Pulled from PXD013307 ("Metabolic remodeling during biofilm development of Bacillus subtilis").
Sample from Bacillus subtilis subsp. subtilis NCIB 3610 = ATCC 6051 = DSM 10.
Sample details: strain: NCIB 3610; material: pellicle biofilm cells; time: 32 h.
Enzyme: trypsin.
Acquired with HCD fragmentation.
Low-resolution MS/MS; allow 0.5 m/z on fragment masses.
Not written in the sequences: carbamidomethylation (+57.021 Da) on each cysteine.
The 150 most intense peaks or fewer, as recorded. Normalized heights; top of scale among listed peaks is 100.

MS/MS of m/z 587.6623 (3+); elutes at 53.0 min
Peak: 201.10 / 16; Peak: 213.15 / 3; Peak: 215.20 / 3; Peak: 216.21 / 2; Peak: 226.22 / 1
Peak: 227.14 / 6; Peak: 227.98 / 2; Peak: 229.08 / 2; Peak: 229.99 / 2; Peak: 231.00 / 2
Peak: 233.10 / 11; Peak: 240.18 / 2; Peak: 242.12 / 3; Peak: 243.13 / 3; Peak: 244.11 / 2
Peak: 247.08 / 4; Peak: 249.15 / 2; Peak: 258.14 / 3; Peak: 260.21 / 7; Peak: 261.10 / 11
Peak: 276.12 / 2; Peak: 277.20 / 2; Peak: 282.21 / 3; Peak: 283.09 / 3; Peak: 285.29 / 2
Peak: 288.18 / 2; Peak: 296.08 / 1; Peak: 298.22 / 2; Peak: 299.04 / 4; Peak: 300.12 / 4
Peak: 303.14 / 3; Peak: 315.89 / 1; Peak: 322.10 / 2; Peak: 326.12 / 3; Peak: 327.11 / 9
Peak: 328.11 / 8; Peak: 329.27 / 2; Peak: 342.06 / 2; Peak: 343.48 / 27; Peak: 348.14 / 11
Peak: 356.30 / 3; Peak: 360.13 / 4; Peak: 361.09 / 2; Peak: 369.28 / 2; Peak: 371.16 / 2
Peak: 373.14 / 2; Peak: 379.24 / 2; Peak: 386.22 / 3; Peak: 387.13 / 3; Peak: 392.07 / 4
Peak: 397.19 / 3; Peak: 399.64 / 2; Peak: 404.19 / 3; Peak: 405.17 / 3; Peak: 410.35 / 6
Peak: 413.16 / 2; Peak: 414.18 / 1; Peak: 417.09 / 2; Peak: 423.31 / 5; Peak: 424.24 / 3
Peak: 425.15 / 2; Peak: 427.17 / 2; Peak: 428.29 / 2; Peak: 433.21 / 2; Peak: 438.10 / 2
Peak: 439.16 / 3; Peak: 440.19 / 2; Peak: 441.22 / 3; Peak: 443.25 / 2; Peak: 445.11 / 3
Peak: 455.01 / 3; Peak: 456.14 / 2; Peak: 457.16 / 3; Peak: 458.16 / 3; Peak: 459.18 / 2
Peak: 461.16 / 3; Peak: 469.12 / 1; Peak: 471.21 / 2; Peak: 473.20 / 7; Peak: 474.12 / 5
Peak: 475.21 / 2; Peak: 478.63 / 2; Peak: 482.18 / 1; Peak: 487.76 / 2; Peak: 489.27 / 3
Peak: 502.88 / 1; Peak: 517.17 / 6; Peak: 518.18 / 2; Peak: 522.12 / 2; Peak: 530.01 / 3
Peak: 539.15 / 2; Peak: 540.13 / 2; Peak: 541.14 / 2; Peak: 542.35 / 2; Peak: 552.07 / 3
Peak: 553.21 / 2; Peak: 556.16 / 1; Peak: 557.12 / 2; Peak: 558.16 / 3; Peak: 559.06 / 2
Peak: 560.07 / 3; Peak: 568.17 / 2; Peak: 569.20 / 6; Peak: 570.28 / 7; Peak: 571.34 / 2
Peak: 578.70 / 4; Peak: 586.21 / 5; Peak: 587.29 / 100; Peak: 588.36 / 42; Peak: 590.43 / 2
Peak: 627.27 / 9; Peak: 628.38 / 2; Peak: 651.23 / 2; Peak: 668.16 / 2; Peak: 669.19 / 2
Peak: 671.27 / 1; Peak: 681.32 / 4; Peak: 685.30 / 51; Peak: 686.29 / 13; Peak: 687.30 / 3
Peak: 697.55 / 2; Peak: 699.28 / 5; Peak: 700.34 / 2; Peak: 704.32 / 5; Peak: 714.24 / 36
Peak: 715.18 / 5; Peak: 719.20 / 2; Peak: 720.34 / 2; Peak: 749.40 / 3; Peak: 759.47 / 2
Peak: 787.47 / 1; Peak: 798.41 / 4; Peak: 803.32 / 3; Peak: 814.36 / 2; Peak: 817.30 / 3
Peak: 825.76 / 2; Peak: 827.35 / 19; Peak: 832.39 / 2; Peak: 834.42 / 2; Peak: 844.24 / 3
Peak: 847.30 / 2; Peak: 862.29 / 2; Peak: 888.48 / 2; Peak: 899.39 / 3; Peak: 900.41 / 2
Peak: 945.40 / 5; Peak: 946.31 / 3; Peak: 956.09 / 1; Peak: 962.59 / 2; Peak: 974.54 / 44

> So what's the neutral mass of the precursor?
1759.965 Da [(m/z − 1.00728) × 3].

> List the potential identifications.
LLETELYTLPALQEK, probability 99%

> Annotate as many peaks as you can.
y6 = 685.30; y6++ = 343.48; y6 isotope = 686.29; y5-H2O = 570.28; b8-H2O++ = 473.20; y4 = 517.17; b2 = 227.14; b8-H2O = 945.40; b6 = 699.28; y7 = 798.41; y3 = 404.19; b8-H2O isotope = 946.31; y4 isotope = 518.18; b6 isotope = 700.34; y2 = 276.12